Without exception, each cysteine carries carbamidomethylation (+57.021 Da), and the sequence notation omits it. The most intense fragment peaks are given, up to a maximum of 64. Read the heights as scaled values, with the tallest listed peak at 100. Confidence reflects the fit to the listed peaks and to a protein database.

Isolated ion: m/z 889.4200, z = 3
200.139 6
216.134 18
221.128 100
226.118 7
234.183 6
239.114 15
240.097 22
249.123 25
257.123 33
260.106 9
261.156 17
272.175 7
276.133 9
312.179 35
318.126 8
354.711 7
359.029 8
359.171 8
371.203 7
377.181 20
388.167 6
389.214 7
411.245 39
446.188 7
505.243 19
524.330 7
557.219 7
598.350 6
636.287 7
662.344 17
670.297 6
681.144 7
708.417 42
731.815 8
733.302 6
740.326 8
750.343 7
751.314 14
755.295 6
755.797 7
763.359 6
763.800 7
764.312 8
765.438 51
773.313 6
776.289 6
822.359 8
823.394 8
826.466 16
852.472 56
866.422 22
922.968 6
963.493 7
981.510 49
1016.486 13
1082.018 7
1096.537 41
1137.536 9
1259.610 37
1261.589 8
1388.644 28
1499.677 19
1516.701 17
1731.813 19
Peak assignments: y2 +HR 312.18, y3 +V 411.25, y4 +I 524.33, y6 +PS 708.42, y6(2+) 354.71, y7 +G 765.44, y8 +S 852.47, y9 +E 981.51, y10 +D 1096.54, y11 +Y 1259.61, y12 +E 1388.64, y13 +Q 1516.70, y15 +SK 1731.81, y15(2+) 866.42, y16(2+) +I 922.97, b2 +TF 249.12, b3 +Q 377.18, b4 +Q 505.24, b5 +M 636.29, b6 +W 822.36, y9-H2O 963.49, y13-NH3 1499.68, y13-NH3(2+) 750.34, b3-H2O 359.17, a2 221.13, int. SK 216.13, int. QQ 257.12, int. QM 260.11, int. FQ 276.13, int. MW 318.13, int. QQM 388.17, int. QMW 446.19
Sequence: TFQQMWISKQEYDESGPSIVHR
Confidence: very likely, 90%
Precursor error: -8.0 ppm | Explained intensity: 73% | Residues whose order the peaks leave open: T1-F2, S8-K9, P17-S18, H21-R22

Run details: Source species: Homo sapiens. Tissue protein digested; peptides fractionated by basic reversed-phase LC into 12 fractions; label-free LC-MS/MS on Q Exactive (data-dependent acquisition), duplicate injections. Recorded for this sample: material: lung tissue; clinical group: lung squamous cell carcinoma tumor; method: label-free LC-MS/MS, Q Exactive, basic reversed-phase fractionation; fraction: bRPLC fraction 01. Acquired with HCD fragmentation.